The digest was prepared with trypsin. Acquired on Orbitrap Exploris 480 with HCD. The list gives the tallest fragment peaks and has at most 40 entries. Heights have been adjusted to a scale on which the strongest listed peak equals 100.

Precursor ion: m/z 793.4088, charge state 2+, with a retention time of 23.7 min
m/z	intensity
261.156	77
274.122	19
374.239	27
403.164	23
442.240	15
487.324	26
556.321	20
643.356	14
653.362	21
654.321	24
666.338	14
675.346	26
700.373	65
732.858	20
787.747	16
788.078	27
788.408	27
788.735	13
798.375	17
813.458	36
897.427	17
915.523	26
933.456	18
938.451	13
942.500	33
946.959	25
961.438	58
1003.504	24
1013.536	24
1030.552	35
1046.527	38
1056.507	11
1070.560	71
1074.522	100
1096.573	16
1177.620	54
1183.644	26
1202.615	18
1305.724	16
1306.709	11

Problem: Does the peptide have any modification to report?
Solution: No modifications to list.

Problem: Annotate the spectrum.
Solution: 556.321: y6; 643.356: y7; 700.373: y8; 813.458: y9; 942.500: y10; 1013.536: y11; 1070.560: y12; 1183.644: y13; 274.122: b3; 403.164: b4; 442.240: y5-NH3

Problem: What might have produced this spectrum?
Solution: MAAELGAELGSPAAAAR
Confidence in the match: 90%
Probable co-eluting peptide: EVGRPDGSYIKFDGNSAVLINK [z=3] - 261.156: y2; 374.239: y3; 487.324: y4; 654.321: b6; 798.375: b8; 915.523: y9; 961.438: b9; 1030.552: y10; 1074.522: b10; 1177.620: y11; 1202.615: b11; 1305.724: y12